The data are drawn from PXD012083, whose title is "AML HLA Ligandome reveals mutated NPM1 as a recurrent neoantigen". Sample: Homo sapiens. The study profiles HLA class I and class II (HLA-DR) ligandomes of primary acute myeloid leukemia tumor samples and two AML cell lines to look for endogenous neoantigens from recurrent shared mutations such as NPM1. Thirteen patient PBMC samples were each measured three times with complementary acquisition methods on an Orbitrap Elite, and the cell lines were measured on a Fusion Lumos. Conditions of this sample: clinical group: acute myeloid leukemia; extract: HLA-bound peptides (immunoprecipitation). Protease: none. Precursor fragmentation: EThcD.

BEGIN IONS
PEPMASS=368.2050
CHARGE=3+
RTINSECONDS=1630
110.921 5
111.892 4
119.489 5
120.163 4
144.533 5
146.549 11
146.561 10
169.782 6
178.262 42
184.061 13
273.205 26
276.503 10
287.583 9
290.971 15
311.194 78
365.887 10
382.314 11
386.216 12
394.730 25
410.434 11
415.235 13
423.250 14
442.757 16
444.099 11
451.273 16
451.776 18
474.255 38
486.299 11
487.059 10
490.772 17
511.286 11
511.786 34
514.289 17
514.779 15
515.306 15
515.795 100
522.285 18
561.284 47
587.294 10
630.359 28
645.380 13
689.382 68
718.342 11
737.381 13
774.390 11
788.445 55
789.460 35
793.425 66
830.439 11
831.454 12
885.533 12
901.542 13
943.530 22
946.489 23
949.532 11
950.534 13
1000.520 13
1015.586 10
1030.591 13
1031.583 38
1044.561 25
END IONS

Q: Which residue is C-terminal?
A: That is alanine (A).

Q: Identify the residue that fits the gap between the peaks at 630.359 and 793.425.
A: Gap: 163.066 | Match: tyrosine (Y) | Residue mass: 163.063

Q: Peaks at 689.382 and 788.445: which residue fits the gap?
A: The difference is 99.063, which corresponds to valine (V), residue mass 99.068.

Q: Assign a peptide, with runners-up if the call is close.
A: HRYSKVLEA 0.99

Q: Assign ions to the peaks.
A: 415.235 -> z4 | 630.359 -> z6 | 793.425 -> z7 | 949.532 -> z8 | 386.216 -> b6^2 | 442.757 -> b7^2 | 311.194 -> c2 | 474.255 -> c3 | 561.284 -> c4 | 689.382 -> c5 | 788.445 -> c6 | 394.730 -> c6^2 | 901.542 -> c7 | 451.273 -> c7^2 | 1030.591 -> c8 | 515.795 -> c8^2 | 950.534 -> z8+1 | 451.776 -> c7^2+i

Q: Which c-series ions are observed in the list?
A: c2, c3, c4, c5, c6, c7 and c8.